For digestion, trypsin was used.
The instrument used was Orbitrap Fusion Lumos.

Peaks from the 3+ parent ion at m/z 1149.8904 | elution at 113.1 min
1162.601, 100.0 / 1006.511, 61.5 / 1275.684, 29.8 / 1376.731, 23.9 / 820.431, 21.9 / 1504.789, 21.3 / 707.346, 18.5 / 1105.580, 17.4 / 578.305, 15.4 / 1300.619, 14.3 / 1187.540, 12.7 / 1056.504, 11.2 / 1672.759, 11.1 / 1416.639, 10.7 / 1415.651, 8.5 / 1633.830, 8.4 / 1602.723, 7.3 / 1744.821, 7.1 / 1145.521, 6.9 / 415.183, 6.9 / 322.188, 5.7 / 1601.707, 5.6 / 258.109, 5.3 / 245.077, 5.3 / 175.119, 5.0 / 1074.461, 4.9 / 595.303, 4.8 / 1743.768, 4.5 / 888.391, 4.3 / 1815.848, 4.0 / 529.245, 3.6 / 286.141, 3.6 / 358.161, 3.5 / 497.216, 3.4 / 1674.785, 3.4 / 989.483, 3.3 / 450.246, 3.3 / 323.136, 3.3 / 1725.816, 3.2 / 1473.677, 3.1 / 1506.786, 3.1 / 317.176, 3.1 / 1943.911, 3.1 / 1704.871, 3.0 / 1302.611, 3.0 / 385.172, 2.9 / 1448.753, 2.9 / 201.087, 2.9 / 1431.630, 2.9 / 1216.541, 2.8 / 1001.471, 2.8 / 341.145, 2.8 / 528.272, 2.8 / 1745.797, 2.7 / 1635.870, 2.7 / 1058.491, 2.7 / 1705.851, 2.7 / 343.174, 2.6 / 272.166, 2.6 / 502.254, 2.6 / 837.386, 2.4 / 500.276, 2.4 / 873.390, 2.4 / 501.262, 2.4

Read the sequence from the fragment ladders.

Precursor (3+) at m/z 1149.8904: neutral mass 3446.649 Da.

y ions, from the C-terminus, starting at water plus a proton (19.018):
y1 175.119: +156.101 = R
y2 322.188: +147.069 = F
y3 450.246: +128.058 = Q
y4 578.305: +128.059 = Q
y5 707.346: +129.041 = E
y6 820.431: +113.085 = L/I
y7 1006.511: +186.080 = W
y8 1105.580: +99.069 = V
y9 1162.601: +57.021 = G
y10 1275.684: +113.083 = L/I
y11 1376.731: +101.047 = T
y(n) 1504.789: +128.058 = a gap (could be Q, or A + G, in either order)
y(n) 1633.830: +129.041 = E
y(n) 1704.871: +71.041 = A
MH+ exceeds the last y ion by 1742.79, corresponding to an open gap

Stepping through the b ions from the N-terminus, beginning from a proton (1.007):
b(n) 286.141: +285.134 = a gap (could be E + R, or V + W, in either order)
b(n) 415.183: +129.042 = E
b(n) 528.272: +113.089 = L/I
b(n) 1056.504: +528.232 = an open gap
b(n) 1187.540: +131.036 = M
b(n) 1300.619: +113.079 = L/I
b(n) 1415.651: +115.032 = D
b(n) 1601.707: +186.056 = a gap (could be A + D, or E + G, in either order)
b(n) 1672.759: +71.052 = A

The complement of y 1704.871 lies 71.03 from b 1672.759: A

So far the sequence reads {285.134}EL{528.232}MLD{186.056}AAAE{128.058}TLGVWLEQQFR, with masses in place of the unread parts. Read L as L or I.

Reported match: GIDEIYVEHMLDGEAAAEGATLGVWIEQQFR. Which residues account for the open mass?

GID accounts for the 285.134 gap (calc. 285.132).
YVEH accounts for the 528.232 gap (calc. 528.233).
GE accounts for the 186.056 gap (calc. 186.064).
GA accounts for the 128.058 gap (calc. 128.059).
Its calculated mass is 3446.645 Da, and the precursor gives 3446.649.

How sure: very high, 99%
Peak identities:
mz,ion
175.119,y1
201.087,EA internal
245.077,DE internal
258.109,EQ internal
286.141,b3
322.188,y2
343.174,GVW internal
358.161,IDE internal
415.183,b4
450.246,y3
497.216,VEHM internal
528.272,b5
578.305,y4
707.346,y5
820.431,y6
989.483,y7-NH3
1006.511,y7
1056.504,b9
1105.580,y8
1162.601,y9
1187.540,b10
1275.684,y10
1300.619,b11
1376.731,y11
1415.651,b12
1504.789,y13
1601.707,b14
1602.723,b14 isotope
1633.830,y14
1672.759,b15
1704.871,y15